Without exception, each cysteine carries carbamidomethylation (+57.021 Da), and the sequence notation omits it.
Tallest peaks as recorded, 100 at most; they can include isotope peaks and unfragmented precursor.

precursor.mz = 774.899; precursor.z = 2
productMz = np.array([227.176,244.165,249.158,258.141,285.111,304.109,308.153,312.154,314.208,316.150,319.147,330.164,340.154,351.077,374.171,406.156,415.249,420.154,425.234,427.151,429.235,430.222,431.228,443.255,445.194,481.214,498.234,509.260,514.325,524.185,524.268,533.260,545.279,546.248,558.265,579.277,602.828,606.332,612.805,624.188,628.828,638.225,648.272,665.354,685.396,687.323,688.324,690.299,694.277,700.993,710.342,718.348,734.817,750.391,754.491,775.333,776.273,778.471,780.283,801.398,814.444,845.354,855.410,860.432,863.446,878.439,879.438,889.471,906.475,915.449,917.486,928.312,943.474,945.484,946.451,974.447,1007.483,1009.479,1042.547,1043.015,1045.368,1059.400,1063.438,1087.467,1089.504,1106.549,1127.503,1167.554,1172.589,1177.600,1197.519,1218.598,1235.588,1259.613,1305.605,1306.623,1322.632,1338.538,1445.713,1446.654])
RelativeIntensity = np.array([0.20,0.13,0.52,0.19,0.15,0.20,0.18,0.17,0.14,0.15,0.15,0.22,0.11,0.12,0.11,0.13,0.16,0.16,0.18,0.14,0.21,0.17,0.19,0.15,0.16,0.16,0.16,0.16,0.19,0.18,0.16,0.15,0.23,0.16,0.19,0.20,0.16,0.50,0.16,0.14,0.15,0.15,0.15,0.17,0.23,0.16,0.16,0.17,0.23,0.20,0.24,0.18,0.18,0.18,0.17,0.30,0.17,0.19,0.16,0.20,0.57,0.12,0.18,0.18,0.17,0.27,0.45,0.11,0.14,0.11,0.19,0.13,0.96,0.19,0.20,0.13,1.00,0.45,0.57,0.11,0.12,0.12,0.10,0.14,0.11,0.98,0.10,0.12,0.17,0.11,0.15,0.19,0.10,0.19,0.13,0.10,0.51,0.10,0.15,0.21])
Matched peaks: 227.176 = b2, 314.208 = b3, 425.234 = b4-H2O, 443.255 = b4, 685.396 = y6-CH4SO, 718.348 = y12(2+), 814.444 = y7-CH4SO, 860.432 = y7-H2O, 878.439 = y7, 1007.483 = y8, 1042.547 = y9-CH4SO, 1106.549 = y9, 1235.588 = y10, 1305.605 = y11-NH3, 1322.632 = y11
Proposed sequence: LLSEVEELNM(ox)SLR (secure, 99%)
Molecular formula: C65H113N17O24S; Calculated monoisotopic mass: 1547.7865 Da; Share of listed intensity explained: 25%; Bond coverage: 6 of 12; Protein match: Tektin-4 (Tekt4, Q149S1); Residues the ladder does not order: E7-R13

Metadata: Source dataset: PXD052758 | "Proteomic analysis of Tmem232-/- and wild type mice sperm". Species: Mus musculus. The study asks how loss of the transmembrane protein TMEM232 causes immotile, malformed sperm and male infertility in mice. Sperm from caudal epididymides of three Tmem232 knockout and three wild-type adult mice were compared by TMT-labelled quantitative proteomics. Sample conditions: material: sperm from caudal epididymis; time: 8 weeks old; multiplexed genotypes: Tmem232 knockout and wild type. The protein sample was treated with trypsin for digestion. The instrument was timsTOF Pro. Note that fragments of known charge are reported as if singly charged.